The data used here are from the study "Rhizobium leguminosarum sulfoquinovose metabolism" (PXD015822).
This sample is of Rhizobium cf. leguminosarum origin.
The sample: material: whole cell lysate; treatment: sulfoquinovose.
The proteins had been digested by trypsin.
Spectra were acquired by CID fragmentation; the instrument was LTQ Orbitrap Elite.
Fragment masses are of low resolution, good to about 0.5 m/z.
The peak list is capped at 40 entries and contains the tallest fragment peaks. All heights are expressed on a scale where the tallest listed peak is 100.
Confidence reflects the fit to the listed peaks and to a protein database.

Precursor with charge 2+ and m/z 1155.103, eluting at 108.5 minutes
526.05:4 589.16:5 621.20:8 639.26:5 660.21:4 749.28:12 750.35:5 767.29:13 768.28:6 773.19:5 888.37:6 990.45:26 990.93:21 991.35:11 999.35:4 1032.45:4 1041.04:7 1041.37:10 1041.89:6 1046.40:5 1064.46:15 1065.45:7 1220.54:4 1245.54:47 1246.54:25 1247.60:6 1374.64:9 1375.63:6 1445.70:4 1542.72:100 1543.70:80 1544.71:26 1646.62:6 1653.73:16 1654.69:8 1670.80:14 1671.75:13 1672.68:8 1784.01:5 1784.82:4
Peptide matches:
1. IDTPVIQPAEPFLDIAGEDLR 99%
Modified residues: none; Chemical formula: C104H165N25O34; Explained intensity: 80%; Cleavages seen: 11 of 20; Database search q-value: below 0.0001; Residues the ladder does not order: I1-D2, P4-V5, P11-L13, D14-I15, G17-R21
What each peak is:
589.16 → y5
621.20 → b6-H2O
639.26 → b6
660.21 → y6
749.28 → b7-H2O
767.29 → b7
768.28 → b7 M+1
888.37 → y8
990.45 → y18²⁺
1041.37 → y19²⁺
1046.40 → b10-H2O
1064.46 → b10
1065.45 → b10 M+1
1245.54 → y11
1246.54 → y11 M+1
1374.64 → y12
1375.63 → y12 M+1
1445.70 → y13
1542.72 → y14
1543.70 → y14 M+1
1653.73 → y15-NH3
1654.69 → y15-NH3 M+1
1670.80 → y15
1671.75 → y15 M+1
1784.01 → y16
1784.82 → y16 M+1